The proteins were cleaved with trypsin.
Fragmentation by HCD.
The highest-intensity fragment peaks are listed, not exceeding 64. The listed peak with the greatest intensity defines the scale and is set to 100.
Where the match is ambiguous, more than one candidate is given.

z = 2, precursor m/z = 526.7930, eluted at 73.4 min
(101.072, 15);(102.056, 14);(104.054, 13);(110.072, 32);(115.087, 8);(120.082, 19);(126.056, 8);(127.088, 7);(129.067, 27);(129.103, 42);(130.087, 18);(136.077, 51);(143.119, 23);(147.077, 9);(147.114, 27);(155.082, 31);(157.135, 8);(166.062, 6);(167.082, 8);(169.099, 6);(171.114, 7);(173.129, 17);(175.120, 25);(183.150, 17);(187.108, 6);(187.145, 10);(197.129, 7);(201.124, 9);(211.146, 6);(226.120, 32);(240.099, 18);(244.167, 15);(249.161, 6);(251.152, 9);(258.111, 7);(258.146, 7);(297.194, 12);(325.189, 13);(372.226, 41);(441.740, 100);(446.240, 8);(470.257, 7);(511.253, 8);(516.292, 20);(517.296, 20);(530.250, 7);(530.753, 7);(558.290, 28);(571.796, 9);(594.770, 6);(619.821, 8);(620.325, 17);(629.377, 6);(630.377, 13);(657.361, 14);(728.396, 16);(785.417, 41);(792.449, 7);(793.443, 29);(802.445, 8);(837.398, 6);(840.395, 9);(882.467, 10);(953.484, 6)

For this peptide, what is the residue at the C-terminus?
Lysine, K.

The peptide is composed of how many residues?
12 residues.

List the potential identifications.
GLPGAVGEPGAK [confident]

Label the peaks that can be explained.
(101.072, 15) [unknown];(102.056, 14) [immonium E];(104.054, 13) [unknown];(110.072, 32) [unknown];(115.087, 8) [unknown];(120.082, 19) [unknown];(126.056, 8) [unknown];(127.088, 7) [unknown];(129.067, 27) [unknown];(129.103, 42) [y1-18];(130.087, 18) [y1-17];(136.077, 51) [unknown];(143.119, 23) [a2];(147.077, 9) [unknown];(147.114, 27) [y1];(155.082, 31) [unknown];(157.135, 8) [unknown];(166.062, 6) [unknown];(167.082, 8) [unknown];(169.099, 6) [unknown];(171.114, 7) [b2];(173.129, 17) [unknown];(175.120, 25) [unknown];(183.150, 17) [unknown];(187.108, 6) [unknown];(187.145, 10) [unknown];(197.129, 7) [unknown];(201.124, 9) [y2-17];(211.146, 6) [unknown];(226.120, 32) [internal PGA];(240.099, 18) [unknown];(244.167, 15) [unknown];(249.161, 6) [unknown];(251.152, 9) [unknown];(258.111, 7) [unknown];(258.146, 7) [y3-17];(297.194, 12) [a4];(325.189, 13) [b4];(372.226, 41) [y4];(441.740, 100) [y10^2];(446.240, 8) [unknown];(470.257, 7) [unknown];(511.253, 8) [internal PGAVGE];(516.292, 20) [unknown];(517.296, 20) [unknown];(530.250, 7) [unknown];(530.753, 7) [unknown];(558.290, 28) [y6];(571.796, 9) [unknown];(594.770, 6) [unknown];(619.821, 8) [unknown];(620.325, 17) [unknown];(629.377, 6) [unknown];(630.377, 13) [unknown];(657.361, 14) [y7];(728.396, 16) [y8];(785.417, 41) [y9];(792.449, 7) [unknown];(793.443, 29) [unknown];(802.445, 8) [unknown];(837.398, 6) [unknown];(840.395, 9) [unknown];(882.467, 10) [y10];(953.484, 6) [unknown]